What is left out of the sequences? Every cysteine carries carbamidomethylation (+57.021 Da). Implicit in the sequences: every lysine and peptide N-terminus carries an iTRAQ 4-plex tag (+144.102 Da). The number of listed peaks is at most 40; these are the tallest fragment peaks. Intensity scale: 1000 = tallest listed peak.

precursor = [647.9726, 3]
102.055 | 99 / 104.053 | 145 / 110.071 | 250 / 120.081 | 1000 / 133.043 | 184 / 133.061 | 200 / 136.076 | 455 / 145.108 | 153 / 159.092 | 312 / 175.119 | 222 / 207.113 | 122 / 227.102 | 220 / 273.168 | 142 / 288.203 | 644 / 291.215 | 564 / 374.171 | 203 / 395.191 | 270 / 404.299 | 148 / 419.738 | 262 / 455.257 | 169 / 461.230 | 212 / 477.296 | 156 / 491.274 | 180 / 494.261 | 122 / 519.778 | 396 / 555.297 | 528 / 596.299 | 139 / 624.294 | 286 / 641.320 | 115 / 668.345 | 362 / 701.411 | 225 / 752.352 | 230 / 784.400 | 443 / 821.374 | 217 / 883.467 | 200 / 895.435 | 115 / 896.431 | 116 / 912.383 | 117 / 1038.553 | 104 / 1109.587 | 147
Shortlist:
- QMGYQCFVSFFDLR, 0.99
Modifications: only the fixed ones
Formula: C86[13C]3H128N21[15N]O23S2
Intensity explained: 45%
Backbone bonds with an ion: 9 of 13
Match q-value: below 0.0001
Neutral mass: 1940.896 Da
Fragment assignments: 104.053 -> imm(M), 120.081 -> imm(F), 133.043 -> imm(C(cam)), 136.076 -> imm(Y), 145.108 -> whole tag, 175.119 -> y1, 273.168 -> b1, 288.203 -> y2, 461.230 -> b3, 596.299 -> a4, 624.294 -> b4, 752.352 -> b5, 784.400 -> y6, 883.467 -> y7, 912.383 -> b6

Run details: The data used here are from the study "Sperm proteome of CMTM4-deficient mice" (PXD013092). Material from Mus musculus was analysed. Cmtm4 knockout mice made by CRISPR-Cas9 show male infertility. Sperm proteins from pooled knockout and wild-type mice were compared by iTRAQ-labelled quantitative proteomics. Digestion of the proteins employed trypsin. Data acquired on Q Exactive.